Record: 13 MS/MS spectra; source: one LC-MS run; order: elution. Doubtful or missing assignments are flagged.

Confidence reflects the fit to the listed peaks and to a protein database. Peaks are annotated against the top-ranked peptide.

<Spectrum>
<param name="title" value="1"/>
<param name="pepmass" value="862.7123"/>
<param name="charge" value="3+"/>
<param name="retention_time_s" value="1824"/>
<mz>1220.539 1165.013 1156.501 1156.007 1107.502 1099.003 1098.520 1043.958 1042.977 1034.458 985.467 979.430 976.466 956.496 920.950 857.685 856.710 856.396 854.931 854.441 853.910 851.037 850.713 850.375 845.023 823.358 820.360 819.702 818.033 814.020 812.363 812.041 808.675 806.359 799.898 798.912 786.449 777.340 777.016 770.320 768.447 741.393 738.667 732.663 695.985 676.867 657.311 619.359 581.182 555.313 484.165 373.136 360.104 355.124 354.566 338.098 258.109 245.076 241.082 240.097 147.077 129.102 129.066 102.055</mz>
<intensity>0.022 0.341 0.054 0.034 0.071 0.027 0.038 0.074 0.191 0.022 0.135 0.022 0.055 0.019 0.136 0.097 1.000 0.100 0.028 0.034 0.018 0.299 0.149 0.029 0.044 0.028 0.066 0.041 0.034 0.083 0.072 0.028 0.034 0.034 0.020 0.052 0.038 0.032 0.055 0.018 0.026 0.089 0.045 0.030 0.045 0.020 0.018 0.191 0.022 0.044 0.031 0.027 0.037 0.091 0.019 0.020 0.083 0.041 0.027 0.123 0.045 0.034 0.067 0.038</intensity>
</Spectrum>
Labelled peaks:
y10²⁺ 555.313
y11²⁺ 619.359
y12²⁺ 676.867
y13²⁺ 741.393
y14²⁺ 798.912
y16²⁺ 920.950
y17²⁺ 985.467
y18²⁺ 1042.977
y19²⁺ 1107.502
y19³⁺ 738.667
y20²⁺ 1165.013
y20³⁺ 777.016
y21³⁺ 819.702
b2 258.109
b3 373.136
y1-H2O 129.102
y17-H2O²⁺ 976.466
y18-NH3²⁺ 1034.458
y20-H2O²⁺ 1156.007
y20-NH3²⁺ 1156.501
y21-NH3²⁺ 1220.539
b2-H2O 240.097
b2-NH3 241.082
b3-H2O 355.124
b4-H2O 484.165
a1 102.055
parent-H2O³⁺ 856.710
int DE 245.076
int DED 360.104
Best candidate: EQDEDEDEDEDKPRPSRPSQGK
Conf.: high
Mods: none
Molecular formula: C102H160N32O47

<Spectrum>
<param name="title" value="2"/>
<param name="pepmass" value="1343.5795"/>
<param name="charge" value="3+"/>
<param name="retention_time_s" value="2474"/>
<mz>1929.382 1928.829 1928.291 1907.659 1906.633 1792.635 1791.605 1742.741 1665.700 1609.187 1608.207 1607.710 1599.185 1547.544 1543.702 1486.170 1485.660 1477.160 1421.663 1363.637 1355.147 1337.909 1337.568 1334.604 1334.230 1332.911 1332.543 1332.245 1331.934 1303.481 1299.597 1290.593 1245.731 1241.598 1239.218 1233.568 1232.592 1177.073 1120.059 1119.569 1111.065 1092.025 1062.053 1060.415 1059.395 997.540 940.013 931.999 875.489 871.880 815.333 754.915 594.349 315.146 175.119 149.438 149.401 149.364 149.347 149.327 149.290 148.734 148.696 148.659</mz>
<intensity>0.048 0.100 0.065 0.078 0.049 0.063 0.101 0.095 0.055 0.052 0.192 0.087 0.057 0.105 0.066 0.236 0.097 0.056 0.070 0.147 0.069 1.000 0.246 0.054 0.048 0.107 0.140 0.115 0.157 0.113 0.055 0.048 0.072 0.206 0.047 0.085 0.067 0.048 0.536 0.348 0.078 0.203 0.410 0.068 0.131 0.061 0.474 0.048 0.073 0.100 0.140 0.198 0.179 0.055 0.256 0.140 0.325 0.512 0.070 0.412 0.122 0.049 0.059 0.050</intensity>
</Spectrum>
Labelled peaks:
y1 175.119
y10²⁺ 594.349
y13²⁺ 754.915
y15²⁺ 875.489
y16²⁺ 940.013
y17²⁺ 997.540
y18²⁺ 1062.053
y19²⁺ 1119.569
y20²⁺ 1177.073
y21²⁺ 1241.598
y23²⁺ 1363.637
y25²⁺ 1485.660
y27²⁺ 1607.710
b2 315.146
b6 815.333
b8 1059.395
b10 1303.481
b12 1547.544
b14 1791.605
b15 1906.633
y19-NH3²⁺ 1111.065
y21-H2O²⁺ 1232.592
y22-NH3²⁺ 1290.593
y25-NH3²⁺ 1477.160
y27-NH3²⁺ 1599.185
b27-H2O²⁺ 1665.700
parent-H2O³⁺ 1337.568
parent-NH3³⁺ 1337.909
y25²⁺ isotope 1486.170
y27²⁺ isotope 1608.207
Best candidate: WQEQQDEDEDEDEDDEDEQIPSHPPRRPSHGKR
Conf.: high
Mods: none
Molecular formula: C164H242N52O68

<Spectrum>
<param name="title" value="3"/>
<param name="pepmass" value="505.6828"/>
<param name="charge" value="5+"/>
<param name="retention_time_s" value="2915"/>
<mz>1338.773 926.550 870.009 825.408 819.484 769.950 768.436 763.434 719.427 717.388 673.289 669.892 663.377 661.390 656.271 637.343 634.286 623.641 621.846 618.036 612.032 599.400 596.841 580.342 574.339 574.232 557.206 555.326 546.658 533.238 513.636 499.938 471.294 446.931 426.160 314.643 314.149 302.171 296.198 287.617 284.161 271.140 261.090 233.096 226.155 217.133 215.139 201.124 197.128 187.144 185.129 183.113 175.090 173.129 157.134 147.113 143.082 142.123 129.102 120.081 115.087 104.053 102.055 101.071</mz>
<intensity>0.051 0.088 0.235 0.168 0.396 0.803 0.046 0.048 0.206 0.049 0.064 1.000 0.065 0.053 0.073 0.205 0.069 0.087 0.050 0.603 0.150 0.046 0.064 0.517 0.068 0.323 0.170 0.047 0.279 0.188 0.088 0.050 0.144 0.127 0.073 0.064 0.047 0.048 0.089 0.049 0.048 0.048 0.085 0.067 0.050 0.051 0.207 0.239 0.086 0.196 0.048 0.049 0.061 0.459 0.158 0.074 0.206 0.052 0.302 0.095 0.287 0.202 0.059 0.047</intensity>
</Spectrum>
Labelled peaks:
y1 147.113
y4 471.294
y11 1338.773
y11²⁺ 669.892
y11³⁺ 446.931
y12²⁺ 719.427
y13²⁺ 769.950
y13³⁺ 513.636
y14²⁺ 819.484
y14³⁺ 546.658
y15²⁺ 870.009
y15³⁺ 580.342
y16²⁺ 926.550
y16³⁺ 618.036
b2 143.082
b6 574.232
y1-H2O 129.102
b6-NH3 557.206
b7-NH3 656.271
a2 115.087
int TV-CO 173.129
int TV-H2O 183.113
int LT-CO 187.144
int VP 197.128
int TV 201.124
int LT 215.139
int PK 226.155
int ME-CO 233.096
int ME 261.090
int NGV 271.140
int TVT-H2O 284.161
int TVT 302.171
imm(Q) 101.071
imm(E) 102.055
imm(M) 104.053
Best candidate: AAMENGVLTVTVPKEEQKKPQVK
Conf.: high
Mods: none
Molecular formula: C110H190N30O35S

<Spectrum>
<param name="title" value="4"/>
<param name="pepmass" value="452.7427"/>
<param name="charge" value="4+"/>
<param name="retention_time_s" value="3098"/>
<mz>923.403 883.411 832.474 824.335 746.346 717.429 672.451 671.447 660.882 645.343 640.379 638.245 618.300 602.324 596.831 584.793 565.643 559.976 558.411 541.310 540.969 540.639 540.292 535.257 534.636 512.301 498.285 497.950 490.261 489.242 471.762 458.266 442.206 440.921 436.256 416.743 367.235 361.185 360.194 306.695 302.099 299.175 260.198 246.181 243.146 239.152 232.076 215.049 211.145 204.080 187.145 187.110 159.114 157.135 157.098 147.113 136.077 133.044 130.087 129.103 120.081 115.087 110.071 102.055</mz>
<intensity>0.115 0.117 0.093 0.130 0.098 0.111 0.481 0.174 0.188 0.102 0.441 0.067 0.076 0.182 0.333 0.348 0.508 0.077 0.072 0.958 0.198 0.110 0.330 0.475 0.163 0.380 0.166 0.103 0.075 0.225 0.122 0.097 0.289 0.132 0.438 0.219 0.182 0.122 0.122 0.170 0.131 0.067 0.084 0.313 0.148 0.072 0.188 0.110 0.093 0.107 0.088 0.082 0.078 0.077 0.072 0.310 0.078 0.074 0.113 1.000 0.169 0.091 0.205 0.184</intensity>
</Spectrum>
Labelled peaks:
y1 147.113
y2 246.181
y4 458.266
y6 746.346
y7 883.411
y7²⁺ 442.206
y9²⁺ 535.257
y10²⁺ 584.793
b5 541.310
b6 640.379
y1-H2O 129.103
y1-NH3 130.087
b2-NH3 239.152
b2-NH3²⁺ 120.081
imm(H) 110.071
imm(C(cam)) 133.044
Best candidate: VRLGDVVSVHQC(cam)PDVK
Conf.: very high
Mods: carbamidomethylation on C12
Molecular formula: C77H130N24O24S

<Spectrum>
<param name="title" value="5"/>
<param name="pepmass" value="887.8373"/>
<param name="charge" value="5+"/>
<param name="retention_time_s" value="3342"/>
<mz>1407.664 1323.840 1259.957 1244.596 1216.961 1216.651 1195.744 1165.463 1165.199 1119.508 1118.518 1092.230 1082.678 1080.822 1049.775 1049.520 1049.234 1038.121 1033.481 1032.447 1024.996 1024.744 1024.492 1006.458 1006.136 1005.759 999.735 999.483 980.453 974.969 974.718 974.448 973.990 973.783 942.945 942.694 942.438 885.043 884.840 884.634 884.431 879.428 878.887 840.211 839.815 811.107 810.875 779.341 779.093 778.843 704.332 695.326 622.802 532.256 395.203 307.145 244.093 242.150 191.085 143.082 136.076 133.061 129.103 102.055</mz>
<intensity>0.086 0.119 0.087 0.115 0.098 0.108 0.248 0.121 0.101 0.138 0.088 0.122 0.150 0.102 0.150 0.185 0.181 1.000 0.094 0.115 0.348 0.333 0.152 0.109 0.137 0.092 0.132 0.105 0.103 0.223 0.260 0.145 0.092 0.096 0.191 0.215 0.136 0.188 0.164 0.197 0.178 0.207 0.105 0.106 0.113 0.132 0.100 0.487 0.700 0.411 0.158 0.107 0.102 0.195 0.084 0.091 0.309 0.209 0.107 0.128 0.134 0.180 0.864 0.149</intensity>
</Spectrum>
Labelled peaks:
y2 307.145
y4 532.256
y6²⁺ 395.203
y8 1033.481
y24³⁺ 1005.759
y25³⁺ 1038.121
y26³⁺ 1080.822
y27³⁺ 1118.518
b3 242.150
b12 1082.678
b13 1195.744
b14 1323.840
y1-H2O 129.103
parent-NH3⁵⁺ 884.431
imm(E) 102.055
parent-NH3⁵⁺ isotope 884.634
parent-NH3⁵⁺ 2nd isotope 884.840
parent-NH3⁵⁺ 3rd isotope 885.043
Best candidate: GAIVTVKGGLSVIKPPTDEQQQRPQEEEEEEEDEKPQC(cam)K
Conf.: low

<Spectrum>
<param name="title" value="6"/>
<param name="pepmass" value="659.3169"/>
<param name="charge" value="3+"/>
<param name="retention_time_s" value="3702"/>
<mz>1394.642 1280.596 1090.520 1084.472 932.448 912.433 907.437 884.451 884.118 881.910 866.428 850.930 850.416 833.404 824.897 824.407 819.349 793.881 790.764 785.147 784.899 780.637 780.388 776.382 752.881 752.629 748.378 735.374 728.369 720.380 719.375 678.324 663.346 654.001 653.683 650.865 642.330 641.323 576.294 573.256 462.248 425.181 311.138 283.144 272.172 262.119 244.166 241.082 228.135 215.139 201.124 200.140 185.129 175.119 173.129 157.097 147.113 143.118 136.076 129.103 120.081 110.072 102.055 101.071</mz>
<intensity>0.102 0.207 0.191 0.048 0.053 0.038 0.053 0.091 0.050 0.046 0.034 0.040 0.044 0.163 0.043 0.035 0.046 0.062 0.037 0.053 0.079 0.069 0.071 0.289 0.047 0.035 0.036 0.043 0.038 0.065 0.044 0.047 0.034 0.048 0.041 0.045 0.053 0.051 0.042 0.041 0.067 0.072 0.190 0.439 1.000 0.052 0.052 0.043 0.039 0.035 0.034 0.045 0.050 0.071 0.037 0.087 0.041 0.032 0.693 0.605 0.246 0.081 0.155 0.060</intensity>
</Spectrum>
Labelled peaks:
y1 175.119
y2 272.172
y5 573.256
y10 1090.520
y15²⁺ 776.382
y16²⁺ 833.404
b2 311.138
b3 425.181
b6 678.324
y12-H2O 1280.596
y16-H2O²⁺ 824.407
y16-NH3²⁺ 824.897
a2 283.144
int VG-CO 129.103
int VG 157.097
int VGA 228.135
int FN 262.119
int PVGAH 462.248
imm(E) 102.055
imm(H) 110.072
imm(F) 120.081
imm(Y) 136.076
Best candidate: YFNPVGAHPSGYIGEDPR
Conf.: high
Mods: none
Molecular formula: C90H126N24O27

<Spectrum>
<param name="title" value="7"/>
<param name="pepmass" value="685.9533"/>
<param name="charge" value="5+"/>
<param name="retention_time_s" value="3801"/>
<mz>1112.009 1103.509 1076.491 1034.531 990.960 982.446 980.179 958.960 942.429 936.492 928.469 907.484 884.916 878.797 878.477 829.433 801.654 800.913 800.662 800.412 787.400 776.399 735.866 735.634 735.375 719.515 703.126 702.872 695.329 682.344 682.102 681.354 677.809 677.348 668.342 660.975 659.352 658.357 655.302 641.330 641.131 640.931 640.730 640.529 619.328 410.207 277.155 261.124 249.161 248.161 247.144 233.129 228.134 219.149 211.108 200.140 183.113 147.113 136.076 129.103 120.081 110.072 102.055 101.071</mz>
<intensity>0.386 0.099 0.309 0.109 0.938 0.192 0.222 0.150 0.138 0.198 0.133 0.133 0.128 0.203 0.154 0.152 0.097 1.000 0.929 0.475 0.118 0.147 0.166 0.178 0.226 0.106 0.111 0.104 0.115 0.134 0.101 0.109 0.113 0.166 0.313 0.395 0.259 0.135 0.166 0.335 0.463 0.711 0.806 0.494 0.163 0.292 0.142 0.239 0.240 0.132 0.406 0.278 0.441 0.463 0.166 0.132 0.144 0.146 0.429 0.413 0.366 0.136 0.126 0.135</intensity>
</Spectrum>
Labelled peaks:
y1 147.113
y2 248.161
y14²⁺ 829.433
y22³⁺ 878.477
y23³⁺ 907.484
y24³⁺ 936.492
y25³⁺ 980.179
y26³⁺ 1034.531
y27⁵⁺ 640.529
b2 228.134
b16²⁺ 928.469
y1-H2O 129.103
b2-NH3 211.108
a2 200.140
parent-H2O⁵⁺ 682.344
imm(E) 102.055
imm(H) 110.072
imm(Y) 136.076
y27⁵⁺ isotope 640.730
y27⁵⁺ 2nd isotope 640.931
y27⁵⁺ 3rd isotope 641.131
Best candidate: INPYMSSPC(cam)HIELILSEKEEPVKKEPETK
Conf.: high
Mods: carbamidomethylation on C9
Molecular formula: C151H245N37O49S2

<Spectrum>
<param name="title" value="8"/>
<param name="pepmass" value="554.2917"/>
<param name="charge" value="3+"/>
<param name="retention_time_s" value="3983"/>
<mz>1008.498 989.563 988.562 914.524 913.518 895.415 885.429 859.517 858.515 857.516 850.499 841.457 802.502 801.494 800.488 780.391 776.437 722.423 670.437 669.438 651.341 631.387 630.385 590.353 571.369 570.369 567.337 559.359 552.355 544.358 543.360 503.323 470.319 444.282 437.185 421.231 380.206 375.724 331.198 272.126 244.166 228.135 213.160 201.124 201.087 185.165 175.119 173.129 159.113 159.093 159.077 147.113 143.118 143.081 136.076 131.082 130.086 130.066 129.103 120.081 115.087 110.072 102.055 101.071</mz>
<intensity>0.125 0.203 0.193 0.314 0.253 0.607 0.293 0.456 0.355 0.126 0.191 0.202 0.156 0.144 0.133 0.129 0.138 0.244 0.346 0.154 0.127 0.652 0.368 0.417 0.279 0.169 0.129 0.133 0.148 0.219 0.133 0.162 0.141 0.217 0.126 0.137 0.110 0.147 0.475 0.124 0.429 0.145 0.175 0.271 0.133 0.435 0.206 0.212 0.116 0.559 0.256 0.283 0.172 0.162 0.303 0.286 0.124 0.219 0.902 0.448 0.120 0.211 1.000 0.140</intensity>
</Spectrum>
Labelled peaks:
y1 147.113
y5 503.323
y6 590.353
y7 776.437
b3 228.135
b9 885.429
y1-H2O 129.103
y1-NH3 130.086
y7-NH3²⁺ 380.206
imm(W) 159.093
Best candidate: GGLLKDDADWSTVGVK
Conf.: high
Mods: none
Molecular formula: C73H117N19O25

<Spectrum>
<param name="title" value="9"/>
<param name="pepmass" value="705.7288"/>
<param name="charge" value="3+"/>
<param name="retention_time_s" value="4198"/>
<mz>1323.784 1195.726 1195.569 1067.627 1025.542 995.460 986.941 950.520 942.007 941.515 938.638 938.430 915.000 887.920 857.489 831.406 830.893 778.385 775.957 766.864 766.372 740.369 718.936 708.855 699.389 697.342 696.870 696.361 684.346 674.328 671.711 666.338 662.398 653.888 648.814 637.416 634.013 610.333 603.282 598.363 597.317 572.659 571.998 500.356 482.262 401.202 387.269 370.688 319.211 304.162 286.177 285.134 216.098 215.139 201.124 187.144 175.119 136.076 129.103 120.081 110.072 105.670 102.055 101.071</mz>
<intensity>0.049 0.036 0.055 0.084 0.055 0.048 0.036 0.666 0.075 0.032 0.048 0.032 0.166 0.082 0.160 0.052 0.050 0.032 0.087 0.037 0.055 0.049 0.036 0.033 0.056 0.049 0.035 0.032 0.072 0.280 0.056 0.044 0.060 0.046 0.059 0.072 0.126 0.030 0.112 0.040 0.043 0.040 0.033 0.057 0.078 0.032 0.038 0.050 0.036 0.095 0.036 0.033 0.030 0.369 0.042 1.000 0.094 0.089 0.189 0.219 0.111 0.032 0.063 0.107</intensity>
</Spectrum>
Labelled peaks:
y1 175.119
y3 387.269
y4 500.356
y5 637.416
y5²⁺ 319.211
y9 1067.627
y10 1195.726
y10²⁺ 598.363
y11 1323.784
y11²⁺ 662.398
y12²⁺ 718.936
y13²⁺ 775.957
y14²⁺ 857.489
y15²⁺ 915.000
y15³⁺ 610.333
y16²⁺ 950.520
y16³⁺ 634.013
y17³⁺ 671.711
b2 215.139
b3 286.177
b4 401.202
y11-NH3²⁺ 653.888
y16-H2O²⁺ 941.515
y16-NH3²⁺ 942.007
b12-NH3²⁺ 674.328
a2 187.144
parent-H2O³⁺ 699.389
imm(Q) 101.071
imm(E) 102.055
imm(H) 110.072
imm(Y) 136.076
Best candidate: TLADYNIQKESTLHLVLR selected as M+1
Conf.: high
Mods: none
Molecular formula: C94H156N26O29

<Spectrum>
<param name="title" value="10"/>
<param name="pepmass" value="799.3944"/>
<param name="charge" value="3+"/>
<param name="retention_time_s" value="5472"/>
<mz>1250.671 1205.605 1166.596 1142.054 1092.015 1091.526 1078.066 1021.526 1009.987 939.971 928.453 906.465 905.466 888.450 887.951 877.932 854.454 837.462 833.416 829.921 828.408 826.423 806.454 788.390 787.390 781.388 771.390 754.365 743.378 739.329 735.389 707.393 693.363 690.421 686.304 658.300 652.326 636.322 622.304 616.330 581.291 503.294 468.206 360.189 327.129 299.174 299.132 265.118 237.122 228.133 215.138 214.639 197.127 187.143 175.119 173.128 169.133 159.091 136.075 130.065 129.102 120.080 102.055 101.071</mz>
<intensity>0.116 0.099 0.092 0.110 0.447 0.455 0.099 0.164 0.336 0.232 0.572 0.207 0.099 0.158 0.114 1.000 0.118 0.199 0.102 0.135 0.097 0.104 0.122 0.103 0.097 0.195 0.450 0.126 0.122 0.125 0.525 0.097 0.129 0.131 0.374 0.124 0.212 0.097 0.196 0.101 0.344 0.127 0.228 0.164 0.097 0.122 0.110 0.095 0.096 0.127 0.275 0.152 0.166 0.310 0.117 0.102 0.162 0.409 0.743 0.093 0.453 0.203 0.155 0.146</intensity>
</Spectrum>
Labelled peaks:
y1 175.119
y6 690.421
y9 1021.526
y11 1250.671
y15²⁺ 877.932
y16²⁺ 928.453
y17²⁺ 1009.987
y18²⁺ 1091.526
b2 215.138
b2-H2O 197.127
b3-H2O 360.189
a2 187.143
imm(E) 102.055
imm(F) 120.080
imm(Y) 136.075
Best candidate: LTYYTPDYETKDTDILAAFR
Conf.: high
Mods: none
Molecular formula: C110H162N24O36

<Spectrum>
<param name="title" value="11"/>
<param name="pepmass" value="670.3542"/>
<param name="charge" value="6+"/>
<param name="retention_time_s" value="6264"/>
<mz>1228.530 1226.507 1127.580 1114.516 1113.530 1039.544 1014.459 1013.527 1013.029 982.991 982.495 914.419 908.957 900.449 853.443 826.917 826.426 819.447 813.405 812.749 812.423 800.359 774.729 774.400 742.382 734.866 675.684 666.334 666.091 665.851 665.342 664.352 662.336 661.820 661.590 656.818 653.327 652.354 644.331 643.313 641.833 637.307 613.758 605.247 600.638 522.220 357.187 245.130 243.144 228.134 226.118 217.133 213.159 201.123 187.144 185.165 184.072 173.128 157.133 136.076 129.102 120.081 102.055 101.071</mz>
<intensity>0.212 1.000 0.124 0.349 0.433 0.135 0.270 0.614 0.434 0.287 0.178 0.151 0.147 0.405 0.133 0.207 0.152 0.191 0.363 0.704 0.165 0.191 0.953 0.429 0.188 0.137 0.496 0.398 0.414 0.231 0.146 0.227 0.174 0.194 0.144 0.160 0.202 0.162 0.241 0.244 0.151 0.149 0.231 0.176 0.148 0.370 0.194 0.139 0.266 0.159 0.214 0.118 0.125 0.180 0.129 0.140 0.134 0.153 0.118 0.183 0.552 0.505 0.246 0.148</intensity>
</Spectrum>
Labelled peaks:
y11²⁺ 665.342
y17²⁺ 1013.029
y17³⁺ 675.684
b15²⁺ 734.866
y3-NH3 357.187
imm(Q) 101.071
imm(E) 102.055
imm(F) 120.081
y17²⁺ isotope 1013.527
Best candidate: TNDRPSIGNLAGANSLLNALPEEVIQHTFNLKSQQAR
Conf.: low

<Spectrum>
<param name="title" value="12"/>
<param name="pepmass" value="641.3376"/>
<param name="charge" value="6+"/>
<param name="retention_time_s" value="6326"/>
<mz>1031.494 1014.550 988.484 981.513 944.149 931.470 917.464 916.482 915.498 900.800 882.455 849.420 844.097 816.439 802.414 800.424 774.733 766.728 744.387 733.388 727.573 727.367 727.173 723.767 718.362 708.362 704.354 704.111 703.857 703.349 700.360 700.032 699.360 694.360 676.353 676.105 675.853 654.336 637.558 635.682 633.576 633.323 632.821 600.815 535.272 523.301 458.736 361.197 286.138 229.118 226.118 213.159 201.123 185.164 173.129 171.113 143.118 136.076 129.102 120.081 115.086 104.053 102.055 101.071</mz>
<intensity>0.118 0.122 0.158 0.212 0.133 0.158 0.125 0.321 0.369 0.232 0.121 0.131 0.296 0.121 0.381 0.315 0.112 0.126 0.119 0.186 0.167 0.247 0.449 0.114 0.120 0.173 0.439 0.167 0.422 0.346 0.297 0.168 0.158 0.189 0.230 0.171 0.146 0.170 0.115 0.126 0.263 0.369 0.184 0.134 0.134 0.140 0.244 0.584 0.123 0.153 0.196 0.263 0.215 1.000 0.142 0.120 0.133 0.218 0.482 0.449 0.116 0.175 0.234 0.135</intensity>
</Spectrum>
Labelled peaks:
y2 361.197
y8 916.482
y8²⁺ 458.736
y9 1031.494
y13²⁺ 744.387
y18³⁺ 654.336
y19³⁺ 700.032
y21³⁺ 766.728
y22³⁺ 800.424
y23³⁺ 844.097
y25³⁺ 900.800
b2 213.159
b7 802.414
b8 915.498
b11²⁺ 600.815
a2 185.164
int VEG 286.138
imm(Q) 101.071
imm(E) 102.055
imm(M) 104.053
imm(F) 120.081
y19³⁺ isotope 700.360
Best candidate: VINDRFGIVEGLMTTVHSITATQKTVDGPSAKDWR
Conf.: high
Mods: none
Molecular formula: C168H272N48O53S

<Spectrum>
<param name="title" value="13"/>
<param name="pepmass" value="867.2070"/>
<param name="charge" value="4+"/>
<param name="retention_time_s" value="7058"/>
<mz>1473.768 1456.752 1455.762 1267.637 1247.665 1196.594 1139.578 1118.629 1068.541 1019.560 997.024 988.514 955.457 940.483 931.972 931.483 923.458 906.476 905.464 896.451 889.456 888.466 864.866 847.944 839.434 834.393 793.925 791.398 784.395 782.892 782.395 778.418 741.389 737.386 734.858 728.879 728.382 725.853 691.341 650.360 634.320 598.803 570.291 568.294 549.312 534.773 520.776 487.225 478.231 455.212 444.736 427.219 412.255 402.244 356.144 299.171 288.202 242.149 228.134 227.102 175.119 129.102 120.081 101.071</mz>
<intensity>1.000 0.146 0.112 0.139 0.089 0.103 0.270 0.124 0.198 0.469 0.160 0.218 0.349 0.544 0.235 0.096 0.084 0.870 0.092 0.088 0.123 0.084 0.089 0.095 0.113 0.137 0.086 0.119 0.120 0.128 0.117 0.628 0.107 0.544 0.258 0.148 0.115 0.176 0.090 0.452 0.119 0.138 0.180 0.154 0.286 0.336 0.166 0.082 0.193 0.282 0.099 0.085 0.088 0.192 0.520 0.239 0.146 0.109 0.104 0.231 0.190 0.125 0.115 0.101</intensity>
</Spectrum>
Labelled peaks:
y1 175.119
y2 288.202
y3 402.244
y4 549.312
y5 650.360
y6 778.418
y7 906.476
y8 1019.560
y9 1118.629
y10 1247.665
y12 1473.768
y12²⁺ 737.386
y13²⁺ 793.925
b4 487.225
b7 784.395
b9 955.457
b9²⁺ 478.231
b10 1068.541
b10²⁺ 534.773
b11 1139.578
b11²⁺ 570.291
b12 1196.594
b12²⁺ 598.803
b13 1267.637
b13²⁺ 634.320
b14²⁺ 691.341
b15²⁺ 734.858
b16²⁺ 791.398
b17²⁺ 847.944
b19²⁺ 940.483
b20²⁺ 997.024
y7-H2O 888.466
y7-NH3 889.456
y7-H2O²⁺ 444.736
y12-H2O 1455.762
y12-H2O²⁺ 728.382
y12-NH3²⁺ 728.879
b15-H2O²⁺ 725.853
b16-H2O²⁺ 782.395
b16-NH3²⁺ 782.892
b17-NH3²⁺ 839.434
b18-NH3²⁺ 896.451
b19-H2O²⁺ 931.483
b19-NH3²⁺ 931.972
b20-NH3²⁺ 988.514
int PE 227.102
int NL 228.134
int IQ 242.149
int NLA 299.171
int PEE 356.144
int LLNA 412.255
int PEEV 455.212
int PEEVI 568.294
imm(Q) 101.071
imm(F) 120.081
Best candidate: TNDRPSIGNLAGANSLLNALPEEVIQQTFNLR
Conf.: very high
Mods: none
Molecular formula: C149H245N45O50

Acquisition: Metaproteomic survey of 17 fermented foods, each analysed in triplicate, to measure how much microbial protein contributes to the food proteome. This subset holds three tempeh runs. Peptides were generated by digestion with trypsin. Instrument and fragmentation method: Orbitrap Exploris 480, HCD.